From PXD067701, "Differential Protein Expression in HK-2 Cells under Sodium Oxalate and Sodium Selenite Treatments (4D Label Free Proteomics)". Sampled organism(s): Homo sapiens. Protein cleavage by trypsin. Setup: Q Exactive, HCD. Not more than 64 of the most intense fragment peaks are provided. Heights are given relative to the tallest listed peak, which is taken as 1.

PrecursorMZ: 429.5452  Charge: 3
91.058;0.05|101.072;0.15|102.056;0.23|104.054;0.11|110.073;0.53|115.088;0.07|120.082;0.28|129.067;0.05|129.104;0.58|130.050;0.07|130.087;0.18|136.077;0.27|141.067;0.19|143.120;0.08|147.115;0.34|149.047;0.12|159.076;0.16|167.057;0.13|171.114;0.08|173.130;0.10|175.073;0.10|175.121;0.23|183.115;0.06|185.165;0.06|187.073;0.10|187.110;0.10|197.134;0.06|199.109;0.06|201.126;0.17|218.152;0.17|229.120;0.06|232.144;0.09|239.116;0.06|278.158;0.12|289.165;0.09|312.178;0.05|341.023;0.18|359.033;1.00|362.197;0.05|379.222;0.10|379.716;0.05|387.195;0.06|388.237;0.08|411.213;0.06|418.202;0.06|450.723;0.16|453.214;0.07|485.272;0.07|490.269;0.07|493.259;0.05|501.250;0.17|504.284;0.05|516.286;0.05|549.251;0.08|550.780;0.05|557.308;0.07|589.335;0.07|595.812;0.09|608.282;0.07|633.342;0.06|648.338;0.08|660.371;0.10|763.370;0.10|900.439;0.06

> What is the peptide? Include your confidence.
ADVTHDLQEMK
Confidence in the match: confident, 99%

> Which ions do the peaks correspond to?
m/z 101.07: imm. Q
m/z 102.06: imm. E
m/z 104.05: imm. M
m/z 110.07: imm. H
m/z 129.10: y1-18
m/z 130.09: y1-17
m/z 147.12: y1
m/z 159.08: a2
m/z 187.07: b2
m/z 278.16: y2
m/z 387.20: b4
m/z 450.72: y7^2+
m/z 453.21: int. DVTH
m/z 501.25: y8^2+
m/z 550.78: y9^2+
m/z 608.28: y10^2+
m/z 648.34: y5
m/z 763.37: y6
m/z 900.44: y7

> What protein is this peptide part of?
Solute carrier family 2, facilitated glucose transporter member 1 (SLC2A1, P11166), residues 235 to 245.